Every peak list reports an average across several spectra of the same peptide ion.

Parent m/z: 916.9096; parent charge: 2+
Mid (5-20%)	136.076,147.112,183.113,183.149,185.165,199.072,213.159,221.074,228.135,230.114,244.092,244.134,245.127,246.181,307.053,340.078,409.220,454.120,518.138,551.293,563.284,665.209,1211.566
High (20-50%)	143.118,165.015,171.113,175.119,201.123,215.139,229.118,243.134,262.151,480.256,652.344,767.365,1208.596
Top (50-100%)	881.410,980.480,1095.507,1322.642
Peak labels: 175.119 is y1; 262.151 is y2; 409.220 is y3; 480.256 is y4; 551.293 is y5; 652.344 is y6; 767.365 is y7; 881.410 is y8; 980.480 is y9; 1095.507 is y10; 1208.596 is y11; 1322.642 is y12; 229.118 is b2; 245.127 is y2-NH3; 201.123 is a2; 228.135 is internal-NL; 244.134 is internal-TAA
Proposed peptides:
* LDFC[Dioxidation]NLDVNDTAAFSR (very strong)
Mods: dioxidation on C4
Monoisotopic mass: 1831.8047 Da
Matched intensity: 61%
Backbone bonds with an ion: 13 of 15
From protein: Glucose-6-phosphate 1-dehydrogenase (zwf, P0AC53)
Residues: 86-101
Protein's organism: Escherichia coli
Stretches of unproven order: L1-D2, F3-C4

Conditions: The analysed material came from Escherichia coli. MS2 fragmentation method: HCD.